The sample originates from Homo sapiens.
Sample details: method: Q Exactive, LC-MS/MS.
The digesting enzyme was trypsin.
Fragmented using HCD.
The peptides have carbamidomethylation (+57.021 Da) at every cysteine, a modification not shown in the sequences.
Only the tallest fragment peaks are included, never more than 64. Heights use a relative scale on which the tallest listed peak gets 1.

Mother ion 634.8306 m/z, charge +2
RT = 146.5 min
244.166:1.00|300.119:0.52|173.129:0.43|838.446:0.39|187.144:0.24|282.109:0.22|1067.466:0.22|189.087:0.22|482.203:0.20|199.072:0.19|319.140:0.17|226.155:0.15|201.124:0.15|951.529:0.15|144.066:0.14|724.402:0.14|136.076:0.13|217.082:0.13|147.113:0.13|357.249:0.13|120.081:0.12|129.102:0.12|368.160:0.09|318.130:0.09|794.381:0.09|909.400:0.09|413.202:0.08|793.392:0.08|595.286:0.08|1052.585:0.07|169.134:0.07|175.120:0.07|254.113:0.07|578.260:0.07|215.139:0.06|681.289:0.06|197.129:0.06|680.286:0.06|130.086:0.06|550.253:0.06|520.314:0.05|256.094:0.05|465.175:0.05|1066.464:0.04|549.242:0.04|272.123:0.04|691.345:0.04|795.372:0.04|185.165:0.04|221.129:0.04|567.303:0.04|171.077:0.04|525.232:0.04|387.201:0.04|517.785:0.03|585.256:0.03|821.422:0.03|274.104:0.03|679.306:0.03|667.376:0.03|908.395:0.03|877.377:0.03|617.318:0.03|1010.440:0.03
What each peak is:
244.166 y2
300.119 b3-H2O
838.446 y7
187.144 internal-TL-CO
189.087 a2
482.203 internal-NGFY
199.072 b2-H2O
319.140 internal-NGF
226.155 y2-H2O
951.529 y8
724.402 y6
136.076 Y immonium
217.082 b2
147.113 y1
357.249 y3
120.081 F immonium
129.102 y1-H2O
368.160 internal-GFY
318.130 b3
413.202 b4-H2O
1052.585 y9
215.139 internal-TL
197.129 internal-TL-H2O
130.086 y1-NH3
520.314 y4
517.785 y9-H2O++
585.256 b6-NH3
821.422 y7-NH3
667.376 y5
Proposed peptide: DTTLNGFYIPK (0.99)
PTMs: none
Elemental formula: C59H89N13O18
Calculated mass: 1267.6449 Da
Precursor error: +1.4 ppm
Bond coverage: 9 of 10
From protein: Cytochrome P450 1A2 (CYP1A2, P05177)
Position in protein: 393-403
Taxon: Homo sapiens
Neutral mass: 1267.647 Da